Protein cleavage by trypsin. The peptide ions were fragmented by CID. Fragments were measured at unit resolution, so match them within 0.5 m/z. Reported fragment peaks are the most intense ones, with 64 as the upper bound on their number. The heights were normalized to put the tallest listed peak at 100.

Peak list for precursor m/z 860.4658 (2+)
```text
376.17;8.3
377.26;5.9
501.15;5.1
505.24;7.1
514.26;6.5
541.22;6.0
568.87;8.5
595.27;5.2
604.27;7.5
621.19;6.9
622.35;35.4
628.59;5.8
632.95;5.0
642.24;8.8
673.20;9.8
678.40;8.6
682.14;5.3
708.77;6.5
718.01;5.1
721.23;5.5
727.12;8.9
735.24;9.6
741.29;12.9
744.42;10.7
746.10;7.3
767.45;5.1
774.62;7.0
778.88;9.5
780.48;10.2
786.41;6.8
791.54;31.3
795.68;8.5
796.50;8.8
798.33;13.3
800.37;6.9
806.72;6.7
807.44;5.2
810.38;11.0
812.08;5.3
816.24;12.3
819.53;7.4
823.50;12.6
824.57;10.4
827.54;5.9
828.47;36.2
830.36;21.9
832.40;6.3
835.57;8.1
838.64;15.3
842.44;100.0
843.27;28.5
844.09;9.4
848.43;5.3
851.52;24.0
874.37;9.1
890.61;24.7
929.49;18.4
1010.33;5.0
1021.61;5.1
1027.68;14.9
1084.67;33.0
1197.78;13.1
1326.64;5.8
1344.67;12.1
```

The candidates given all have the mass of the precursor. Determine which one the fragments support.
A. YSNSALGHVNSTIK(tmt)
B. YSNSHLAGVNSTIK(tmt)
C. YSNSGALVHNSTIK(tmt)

Answer: A, YSNSALGHVNSTIK(tmt). Matched b and y ions per candidate: 14 for A, 10 for B and 10 for C.

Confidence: 0.99
Peaks accounted for:
| m/z | ion |
|---|---|
| 1084.67 | y8 |
| 791.54 | y5 |
| 890.61 | y6 |
| 851.52 | parent-18^2 |
| 830.36 | b8 |
| 929.49 | b9 |
| 1027.68 | y7 |
| 1197.78 | y9 |
| 1344.67 | b13 |
| 678.40 | y11^2 |
| 505.24 | b5-18 |
| 1326.64 | b13-18 |